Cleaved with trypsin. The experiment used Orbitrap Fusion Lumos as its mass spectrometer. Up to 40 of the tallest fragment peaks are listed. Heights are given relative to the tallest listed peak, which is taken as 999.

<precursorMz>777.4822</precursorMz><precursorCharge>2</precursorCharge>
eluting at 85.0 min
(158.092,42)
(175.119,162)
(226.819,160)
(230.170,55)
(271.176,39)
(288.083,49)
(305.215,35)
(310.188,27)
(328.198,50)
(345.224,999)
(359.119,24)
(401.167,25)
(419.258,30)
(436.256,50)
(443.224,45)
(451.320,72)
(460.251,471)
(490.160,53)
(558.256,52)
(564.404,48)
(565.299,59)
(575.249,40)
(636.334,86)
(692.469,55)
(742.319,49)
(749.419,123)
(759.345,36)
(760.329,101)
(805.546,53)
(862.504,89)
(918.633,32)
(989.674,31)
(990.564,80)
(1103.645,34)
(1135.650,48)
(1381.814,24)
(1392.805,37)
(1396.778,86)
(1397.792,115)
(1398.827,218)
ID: (tmtpro)-MEALLQLK(tmtpro)
Confidence: 99%
Modified residues: a TMTpro tag on the N-terminus and a TMTpro tag on K8
Calculated monoisotopic mass: 1552.9508 Da
Intensity explained: 22%
Bond coverage: 7 of 7
Ions assigned: y1 (451.320), y2 (564.404), y3 (692.469), y4 (805.546), y5 (918.633), y6 (989.674), b1 (436.256), b2 (565.299), b3 (636.334), b4 (749.419), b5 (862.504), b6 (990.564), b7 (1103.645), cleaved tag (305.215)